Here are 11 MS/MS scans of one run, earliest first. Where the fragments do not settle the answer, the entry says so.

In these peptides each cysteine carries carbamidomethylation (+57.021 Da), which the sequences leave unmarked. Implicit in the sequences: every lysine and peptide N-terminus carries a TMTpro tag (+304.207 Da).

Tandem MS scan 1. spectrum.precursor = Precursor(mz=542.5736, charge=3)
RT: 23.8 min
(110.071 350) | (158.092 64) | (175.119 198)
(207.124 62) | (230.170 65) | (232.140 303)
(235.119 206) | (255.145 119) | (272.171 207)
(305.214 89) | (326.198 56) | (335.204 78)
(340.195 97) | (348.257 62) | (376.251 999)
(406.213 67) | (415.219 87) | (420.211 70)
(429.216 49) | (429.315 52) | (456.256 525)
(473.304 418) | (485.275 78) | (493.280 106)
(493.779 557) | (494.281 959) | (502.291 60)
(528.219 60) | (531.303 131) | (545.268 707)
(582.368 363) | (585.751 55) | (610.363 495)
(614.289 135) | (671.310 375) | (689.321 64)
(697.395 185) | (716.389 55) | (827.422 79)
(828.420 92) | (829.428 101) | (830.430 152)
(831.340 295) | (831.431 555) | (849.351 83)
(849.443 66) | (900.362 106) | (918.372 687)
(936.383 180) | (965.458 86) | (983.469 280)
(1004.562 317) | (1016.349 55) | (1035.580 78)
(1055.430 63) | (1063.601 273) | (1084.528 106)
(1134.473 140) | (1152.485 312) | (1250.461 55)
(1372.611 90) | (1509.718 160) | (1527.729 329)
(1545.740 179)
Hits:
- APHSCGS(+79.97)PSEGR, probability 0.99
Peak labels:
110.071 → imm H
158.092 → y1-NH3+
175.119 → y1+
207.124 → PH-CO internal
232.140 → y2+
235.119 → PH internal
305.214 → tag ion
340.195 → b4-H2O++
348.257 → a1+
376.251 → b1+
420.211 → b5-H2O++
429.216 → b5++
473.304 → b2+
528.219 → y10-H3PO4++
545.268 → y5+
582.368 → a3+
610.363 → b3+
614.289 → y6-H3PO4+
671.310 → y7-H3PO4+
697.395 → b4+
831.340 → y8-H3PO4+
918.372 → y9-H3PO4+
983.469 → b7-H3PO4+
1016.349 → y9+
1055.430 → y10-H3PO4+
1152.485 → y11-H3PO4+
1250.461 → y11+

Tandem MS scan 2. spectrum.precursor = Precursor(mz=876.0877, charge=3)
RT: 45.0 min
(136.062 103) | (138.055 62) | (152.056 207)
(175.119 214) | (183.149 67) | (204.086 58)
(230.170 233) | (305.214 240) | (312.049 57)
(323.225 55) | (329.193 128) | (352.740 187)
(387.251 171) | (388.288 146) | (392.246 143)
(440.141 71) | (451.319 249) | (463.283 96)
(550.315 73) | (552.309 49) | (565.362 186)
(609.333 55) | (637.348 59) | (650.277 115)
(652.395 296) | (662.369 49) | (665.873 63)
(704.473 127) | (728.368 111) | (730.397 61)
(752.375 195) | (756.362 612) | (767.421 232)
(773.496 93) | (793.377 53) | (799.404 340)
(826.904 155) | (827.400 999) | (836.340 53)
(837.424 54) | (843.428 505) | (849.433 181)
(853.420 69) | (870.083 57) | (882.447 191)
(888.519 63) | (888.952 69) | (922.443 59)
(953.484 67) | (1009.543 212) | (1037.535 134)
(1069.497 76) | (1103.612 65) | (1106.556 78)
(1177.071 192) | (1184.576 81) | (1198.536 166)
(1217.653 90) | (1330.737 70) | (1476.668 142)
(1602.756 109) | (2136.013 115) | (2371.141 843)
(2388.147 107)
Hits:
- SASSDTSEELNSQDS(+79.97)PKR, probability 0.99
Peak labels:
175.119 → y1+
305.214 → tag ion
352.740 → y3++
387.251 → y4-H3PO4++
392.246 → b1+
463.283 → b2+
550.315 → b3+
552.309 → y7-H3PO4++
609.333 → y8-H3PO4++
637.348 → b4+
665.873 → y9-H3PO4++
704.473 → y3+
730.397 → y10-H3PO4++
752.375 → b5+
773.496 → y4-H3PO4+
843.428 → p-H3PO4+++
853.420 → b6+
870.083 → p-H2O+++
888.519 → y5-H3PO4+
888.952 → y13-H3PO4++
922.443 → b7-H2O+
1069.497 → b8+
1103.612 → y7-H3PO4+
1198.536 → b9+
1217.653 → y8-H3PO4+
1330.737 → y9-H3PO4+

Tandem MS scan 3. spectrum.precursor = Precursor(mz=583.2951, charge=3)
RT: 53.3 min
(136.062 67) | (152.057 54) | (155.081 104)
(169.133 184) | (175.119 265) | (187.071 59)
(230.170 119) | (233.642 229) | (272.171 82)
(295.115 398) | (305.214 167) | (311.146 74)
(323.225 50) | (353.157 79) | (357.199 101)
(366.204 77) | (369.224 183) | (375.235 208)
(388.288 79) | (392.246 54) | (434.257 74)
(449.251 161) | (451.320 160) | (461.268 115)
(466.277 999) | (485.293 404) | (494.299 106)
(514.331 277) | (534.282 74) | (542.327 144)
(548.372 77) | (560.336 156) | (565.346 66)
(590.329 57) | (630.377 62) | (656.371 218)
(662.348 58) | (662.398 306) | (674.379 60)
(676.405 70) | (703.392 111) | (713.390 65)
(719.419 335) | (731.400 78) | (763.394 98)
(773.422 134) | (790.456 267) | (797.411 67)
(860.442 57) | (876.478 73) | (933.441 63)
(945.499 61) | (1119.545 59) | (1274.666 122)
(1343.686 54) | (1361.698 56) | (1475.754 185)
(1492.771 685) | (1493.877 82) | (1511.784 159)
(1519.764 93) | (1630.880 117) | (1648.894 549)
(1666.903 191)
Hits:
- SS(+79.97)VNGEAGPVPPPR, probability 0.98
Peak labels:
175.119 → y1+
233.642 → y4++
272.171 → y2+
305.214 → tag ion
369.224 → y3+
392.246 → b1+
449.251 → y4-NH3+
461.268 → b2-H3PO4+
466.277 → y4+
560.336 → b3-H3PO4+
565.346 → y5+
662.398 → y6+
674.379 → b4-H3PO4+
719.419 → y7+
731.400 → b5-H3PO4+
790.456 → y8+
860.442 → b6-H3PO4+

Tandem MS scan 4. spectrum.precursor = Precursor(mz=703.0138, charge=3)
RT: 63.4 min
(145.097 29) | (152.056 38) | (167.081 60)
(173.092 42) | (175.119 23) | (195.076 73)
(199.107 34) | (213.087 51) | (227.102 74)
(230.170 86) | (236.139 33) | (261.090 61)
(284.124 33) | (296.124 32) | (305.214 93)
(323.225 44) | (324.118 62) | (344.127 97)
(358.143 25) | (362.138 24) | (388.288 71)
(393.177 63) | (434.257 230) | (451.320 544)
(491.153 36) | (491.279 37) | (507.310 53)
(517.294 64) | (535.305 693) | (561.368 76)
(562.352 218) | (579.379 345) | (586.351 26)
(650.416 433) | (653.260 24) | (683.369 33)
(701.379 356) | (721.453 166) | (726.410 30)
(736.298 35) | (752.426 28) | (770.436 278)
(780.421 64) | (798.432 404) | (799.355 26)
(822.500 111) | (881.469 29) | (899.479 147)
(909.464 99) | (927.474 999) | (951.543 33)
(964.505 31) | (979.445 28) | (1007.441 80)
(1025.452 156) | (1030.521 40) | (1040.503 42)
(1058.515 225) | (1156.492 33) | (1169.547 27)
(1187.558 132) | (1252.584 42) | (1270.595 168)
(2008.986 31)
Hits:
- ETPS(+79.97)PEMETAAQK, probability 0.99
Peak labels:
145.097 → TA-CO internal
173.092 → TA internal
199.107 → TP internal
227.102 → PE internal
261.090 → EM internal
305.214 → tag ion
344.127 → MET-H2O internal
358.143 → PEM internal
362.138 → MET internal
434.257 → b1+
451.320 → y1+
491.153 → PS(+79.97)PE internal
507.310 → a2+
517.294 → b2-H2O+
535.305 → b2+
561.368 → y2-H2O+
562.352 → y2-NH3+
579.379 → y2+
650.416 → y3+
701.379 → b4-H3PO4+
721.453 → y4+
798.432 → b5-H3PO4+
799.355 → b4+
822.500 → y5+
927.474 → b6-H3PO4+
951.543 → y6+
1007.441 → b6-H2O+
1025.452 → b6+
1058.515 → b7-H3PO4+
1156.492 → b7+
1187.558 → b8-H3PO4+

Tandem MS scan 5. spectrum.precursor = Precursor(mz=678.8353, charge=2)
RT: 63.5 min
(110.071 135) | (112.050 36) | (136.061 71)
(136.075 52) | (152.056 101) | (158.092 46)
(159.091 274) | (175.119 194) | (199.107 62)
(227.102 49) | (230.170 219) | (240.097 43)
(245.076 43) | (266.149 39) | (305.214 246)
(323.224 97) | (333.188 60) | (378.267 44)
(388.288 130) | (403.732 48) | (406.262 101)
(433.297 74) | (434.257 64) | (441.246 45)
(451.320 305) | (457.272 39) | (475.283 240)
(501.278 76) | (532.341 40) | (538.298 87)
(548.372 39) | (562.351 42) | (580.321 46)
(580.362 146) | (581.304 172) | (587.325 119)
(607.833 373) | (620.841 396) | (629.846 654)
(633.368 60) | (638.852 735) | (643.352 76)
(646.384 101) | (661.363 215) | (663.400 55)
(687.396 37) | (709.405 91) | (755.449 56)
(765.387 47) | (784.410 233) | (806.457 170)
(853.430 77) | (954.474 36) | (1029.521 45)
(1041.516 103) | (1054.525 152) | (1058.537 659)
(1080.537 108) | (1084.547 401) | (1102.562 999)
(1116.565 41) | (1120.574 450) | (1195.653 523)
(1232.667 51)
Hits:
- TS(+79.97)WPPATGR, probability 0.99
Peak labels:
158.092 → y1-NH3+
159.091 → imm W
175.119 → y1+
266.149 → PPA internal
305.214 → tag ion
333.188 → y3+
378.267 → a1+
406.262 → b1+
475.283 → b2-H3PO4+
501.278 → y5+
580.321 → y6-H2O+
581.304 → y6-NH3+
629.846 → p-H3PO4++
661.363 → b3-H3PO4+
784.410 → y7+
853.430 → y8-H3PO4+

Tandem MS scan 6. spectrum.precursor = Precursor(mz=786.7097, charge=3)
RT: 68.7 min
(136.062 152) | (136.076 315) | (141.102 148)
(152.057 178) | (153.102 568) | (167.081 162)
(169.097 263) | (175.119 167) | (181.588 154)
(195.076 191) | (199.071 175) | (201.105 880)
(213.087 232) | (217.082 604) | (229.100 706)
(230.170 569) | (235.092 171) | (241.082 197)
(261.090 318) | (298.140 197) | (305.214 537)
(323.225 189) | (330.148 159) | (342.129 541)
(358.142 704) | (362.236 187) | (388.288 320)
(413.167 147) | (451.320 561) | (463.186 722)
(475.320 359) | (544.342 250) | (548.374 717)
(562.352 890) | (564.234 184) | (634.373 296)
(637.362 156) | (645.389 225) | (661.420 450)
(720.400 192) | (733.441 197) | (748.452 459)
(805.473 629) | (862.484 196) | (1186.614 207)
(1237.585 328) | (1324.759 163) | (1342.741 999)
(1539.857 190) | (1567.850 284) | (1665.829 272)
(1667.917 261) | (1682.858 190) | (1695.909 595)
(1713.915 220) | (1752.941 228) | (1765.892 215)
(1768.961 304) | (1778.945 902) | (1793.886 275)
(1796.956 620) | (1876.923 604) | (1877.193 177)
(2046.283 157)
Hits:
- ETVVESQSSQS(+79.97)PS(+79.97)PK, probability 0.30
- ETVVES(+79.97)QSSQS(+79.97)PSPK, probability 0.15
- ETVVES(+79.97)QSSQSPS(+79.97)PK, probability 0.15
- ETVVESQSS(+79.97)QSPS(+79.97)PK, probability 0.05
These differ only in where the modification sits.
Peak labels for the first candidate:
305.214 → tag ion
451.320 → y1+
548.374 → y2+
634.373 → b3+
733.441 → b4+
862.484 → b5+

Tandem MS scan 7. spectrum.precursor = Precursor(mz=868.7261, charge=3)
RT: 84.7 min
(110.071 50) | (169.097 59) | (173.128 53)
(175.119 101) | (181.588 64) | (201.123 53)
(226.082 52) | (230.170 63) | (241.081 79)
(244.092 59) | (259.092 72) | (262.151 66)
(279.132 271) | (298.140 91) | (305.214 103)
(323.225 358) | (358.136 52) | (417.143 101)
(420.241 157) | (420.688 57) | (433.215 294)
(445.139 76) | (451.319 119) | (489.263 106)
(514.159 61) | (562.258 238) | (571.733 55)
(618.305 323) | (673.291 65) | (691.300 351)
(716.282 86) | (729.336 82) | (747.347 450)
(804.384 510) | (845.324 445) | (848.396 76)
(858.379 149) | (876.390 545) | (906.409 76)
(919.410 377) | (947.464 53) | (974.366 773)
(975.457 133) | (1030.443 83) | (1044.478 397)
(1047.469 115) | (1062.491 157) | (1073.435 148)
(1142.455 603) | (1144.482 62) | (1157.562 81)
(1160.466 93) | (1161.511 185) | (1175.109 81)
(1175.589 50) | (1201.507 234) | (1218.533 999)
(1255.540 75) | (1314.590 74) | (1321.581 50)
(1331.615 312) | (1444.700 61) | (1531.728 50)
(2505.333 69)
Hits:
- DS(+79.97)EEEVSLLGNQDIEEGNSR, probability 0.99
Peak labels:
173.128 → SL-CO internal
175.119 → y1+
201.123 → SL internal
241.081 → EE-H2O internal
244.092 → QD internal
259.092 → EE internal
262.151 → y2+
305.214 → tag ion
358.136 → NQD internal
420.241 → b1+
433.215 → y4+
489.263 → b2-H3PO4+
562.258 → y5+
618.305 → b3-H3PO4+
673.291 → y6-H2O+
691.300 → y6+
716.282 → b3+
747.347 → b4-H3PO4+
804.384 → y7+
845.324 → b4+
876.390 → b5-H3PO4+
919.410 → y8+
974.366 → b5+
975.457 → b6-H3PO4+
1030.443 → y9-NH3+
1047.469 → y9+
1062.491 → b7-H3PO4+
1073.435 → b6+
1142.455 → b7-H2O+
1144.482 → y10-NH3+
1160.466 → b7+
1161.511 → y10+
1201.507 → y11-NH3+
1218.533 → y11+
1255.540 → b8-H2O+
1314.590 → y12-NH3+
1331.615 → y12+
1444.700 → y13+
1531.728 → y14+

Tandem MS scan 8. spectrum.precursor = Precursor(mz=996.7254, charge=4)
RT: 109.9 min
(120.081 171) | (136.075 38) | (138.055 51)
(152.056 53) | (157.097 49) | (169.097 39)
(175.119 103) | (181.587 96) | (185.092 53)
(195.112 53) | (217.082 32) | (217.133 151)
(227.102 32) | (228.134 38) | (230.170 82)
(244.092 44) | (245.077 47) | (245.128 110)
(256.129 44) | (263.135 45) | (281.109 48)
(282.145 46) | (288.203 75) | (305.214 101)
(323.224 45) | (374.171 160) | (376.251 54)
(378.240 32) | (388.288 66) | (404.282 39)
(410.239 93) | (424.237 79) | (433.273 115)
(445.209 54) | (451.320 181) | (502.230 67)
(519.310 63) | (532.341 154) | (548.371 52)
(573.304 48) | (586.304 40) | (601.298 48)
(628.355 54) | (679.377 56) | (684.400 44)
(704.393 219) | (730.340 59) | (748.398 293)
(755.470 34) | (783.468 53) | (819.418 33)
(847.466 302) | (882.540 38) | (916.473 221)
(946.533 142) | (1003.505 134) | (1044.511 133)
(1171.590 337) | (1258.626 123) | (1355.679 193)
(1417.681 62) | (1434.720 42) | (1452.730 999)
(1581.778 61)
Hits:
- QVM(+15.99)S(+79.97)VVQDEESGLPFEAGVEPPSPASPDSVTELR, probability 0.99
Peak labels:
120.081 → imm F
157.097 → GV internal
169.097 → PA internal
175.119 → y1+
185.092 → PS internal
195.112 → PP internal
217.082 → ES internal
217.133 → PF-CO internal
227.102 → EP internal
228.134 → VQ internal
244.092 → QD internal
245.077 → DE internal
245.128 → PF internal
256.129 → SPA internal
282.145 → PPS internal
288.203 → y2+
305.214 → tag ion
374.171 → PFE internal
433.273 → b1+
445.209 → PFEA internal
502.230 → PFEAG internal
532.341 → b2+
586.304 → y11++
601.298 → PFEAGV internal
679.377 → b3+
704.393 → y6+
748.398 → b4-H3PO4+
819.418 → y7+
847.466 → b5-H3PO4+
916.473 → y8+
946.533 → b6-H3PO4+
1003.505 → y9+
1044.511 → b6+
1171.590 → y11+
1258.626 → y12+
1355.679 → y13+
1434.720 → y14-H2O+
1452.730 → y14+
1581.778 → y15+

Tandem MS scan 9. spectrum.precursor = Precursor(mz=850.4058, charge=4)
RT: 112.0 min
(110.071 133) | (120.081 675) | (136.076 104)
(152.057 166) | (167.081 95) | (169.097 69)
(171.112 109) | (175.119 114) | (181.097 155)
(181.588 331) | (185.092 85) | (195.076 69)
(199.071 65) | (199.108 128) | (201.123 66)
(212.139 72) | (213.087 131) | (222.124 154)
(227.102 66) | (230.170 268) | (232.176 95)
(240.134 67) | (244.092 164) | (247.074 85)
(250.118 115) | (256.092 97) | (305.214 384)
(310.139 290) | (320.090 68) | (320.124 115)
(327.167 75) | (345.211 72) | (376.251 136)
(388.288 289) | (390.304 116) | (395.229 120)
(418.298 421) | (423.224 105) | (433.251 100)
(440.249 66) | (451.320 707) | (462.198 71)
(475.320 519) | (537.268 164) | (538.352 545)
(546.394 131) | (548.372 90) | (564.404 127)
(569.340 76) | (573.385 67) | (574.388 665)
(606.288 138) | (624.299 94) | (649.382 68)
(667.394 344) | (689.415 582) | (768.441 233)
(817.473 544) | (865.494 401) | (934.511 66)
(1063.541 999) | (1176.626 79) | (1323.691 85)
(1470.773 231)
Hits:
- LGVDQMDLFGDM(+15.99)STPPDLNS(+79.97)PTESK, probability 0.95
Peak labels:
120.081 → imm F
171.112 → TP-CO internal
181.097 → TP-H2O internal
185.092 → PD-CO internal
199.108 → TP internal
213.087 → PD internal
244.092 → DQ internal
247.074 → MD internal
305.214 → tag ion
310.139 → PPD internal
320.090 → GDM(+15.99) internal
320.124 → FGD internal
390.304 → a1+
418.298 → b1+
423.224 → PPDL internal
433.251 → y5++
451.320 → y1+
475.320 → b2+
537.268 → PPDLN internal
538.352 → y2+
546.394 → a3+
574.388 → b3+
649.382 → y3-H2O+
667.394 → y3+
689.415 → b4+
768.441 → y4+
817.473 → b5+
865.494 → y5+
934.511 → y6-H3PO4+
1063.541 → b7+
1176.626 → b8+
1323.691 → b9+
1470.773 → y11-H3PO4+

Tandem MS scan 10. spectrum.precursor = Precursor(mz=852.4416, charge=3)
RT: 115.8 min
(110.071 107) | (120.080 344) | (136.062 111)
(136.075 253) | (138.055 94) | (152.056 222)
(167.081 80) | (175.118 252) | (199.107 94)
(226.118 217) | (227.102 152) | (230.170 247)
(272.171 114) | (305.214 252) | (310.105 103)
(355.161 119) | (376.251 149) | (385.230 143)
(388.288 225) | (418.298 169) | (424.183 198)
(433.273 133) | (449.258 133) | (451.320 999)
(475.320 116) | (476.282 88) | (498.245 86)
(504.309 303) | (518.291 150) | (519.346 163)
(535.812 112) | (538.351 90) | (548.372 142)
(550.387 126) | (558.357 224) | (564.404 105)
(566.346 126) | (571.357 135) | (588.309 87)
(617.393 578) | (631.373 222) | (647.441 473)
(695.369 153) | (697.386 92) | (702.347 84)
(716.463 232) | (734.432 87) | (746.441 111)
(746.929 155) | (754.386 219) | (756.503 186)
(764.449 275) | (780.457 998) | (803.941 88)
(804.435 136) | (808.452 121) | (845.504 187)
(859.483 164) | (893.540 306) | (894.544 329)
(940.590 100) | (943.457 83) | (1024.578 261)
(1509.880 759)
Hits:
- QALYLMFDTPQES(+79.97)PVK, probability 0.99
Peak labels:
120.080 → imm F
136.075 → imm Y
305.214 → tag ion
355.161 → PQE internal
433.273 → b1+
451.320 → y1+
504.309 → b2+
535.812 → y7-H3PO4++
550.387 → y2+
617.393 → b3+
647.441 → y3+
716.463 → y4-H3PO4+
780.457 → b4+
845.504 → y5-H3PO4+
893.540 → b5+
894.544 → b5+ M+1
1024.578 → b6+

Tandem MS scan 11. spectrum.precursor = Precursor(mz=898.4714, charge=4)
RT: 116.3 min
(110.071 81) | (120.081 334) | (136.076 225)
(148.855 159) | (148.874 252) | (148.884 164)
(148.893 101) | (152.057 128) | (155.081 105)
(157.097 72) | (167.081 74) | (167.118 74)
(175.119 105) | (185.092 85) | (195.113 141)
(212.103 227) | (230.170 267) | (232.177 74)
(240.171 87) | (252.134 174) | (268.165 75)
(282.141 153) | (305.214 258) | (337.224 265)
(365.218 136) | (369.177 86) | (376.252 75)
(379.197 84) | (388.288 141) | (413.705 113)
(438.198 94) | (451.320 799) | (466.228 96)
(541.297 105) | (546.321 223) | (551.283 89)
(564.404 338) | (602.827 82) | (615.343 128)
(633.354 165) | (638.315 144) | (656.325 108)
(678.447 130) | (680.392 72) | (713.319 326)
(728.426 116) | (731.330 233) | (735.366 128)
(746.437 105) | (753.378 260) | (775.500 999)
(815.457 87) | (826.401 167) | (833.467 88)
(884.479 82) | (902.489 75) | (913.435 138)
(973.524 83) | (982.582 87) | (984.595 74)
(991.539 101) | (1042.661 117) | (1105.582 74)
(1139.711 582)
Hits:
- TS(+79.97)ASLSSANVSFYPPPSSSLSPPGLPNLK, probability 0.75
- T(+79.97)SASLSSANVSFYPPPSSSLSPPGLPNLK, probability 0.15
These differ only in where the modification sits.
Peak labels for the first candidate:
120.081 → imm F
136.076 → imm Y
155.081 → PG internal
157.097 → PS-CO internal
167.081 → PS-H2O internal
167.118 → PP-CO internal
185.092 → PS internal
195.113 → PP internal
212.103 → PN internal
252.134 → PPG internal
268.165 → PGL internal
305.214 → tag ion
365.218 → PPGL internal
369.177 → PPSS internal
379.197 → PPPS internal
451.320 → y1+
466.228 → PPPSS internal
546.321 → b3-H3PO4+
564.404 → y2+
633.354 → b4-H3PO4+
678.447 → y3+
713.319 → b4-H2O+
731.330 → b4+
746.437 → b5-H3PO4+
775.500 → y4+
826.401 → b5-H2O+
833.467 → b6-H3PO4+
913.435 → b6-H2O+
991.539 → b8-H3PO4+
1042.661 → y7+
1105.582 → b9-H3PO4+
1139.711 → y8+

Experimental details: The sample was prepared from Mus musculus. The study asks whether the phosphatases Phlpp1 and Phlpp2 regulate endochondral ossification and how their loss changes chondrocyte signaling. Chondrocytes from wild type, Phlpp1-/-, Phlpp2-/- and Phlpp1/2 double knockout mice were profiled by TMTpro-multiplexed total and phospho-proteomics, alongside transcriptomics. Sample conditions: material: chondrocytes; extract: phosphopeptide enriched (Fe-NTA); fraction: 09. Protease: trypsin. Spectrometer: Orbitrap Fusion Lumos.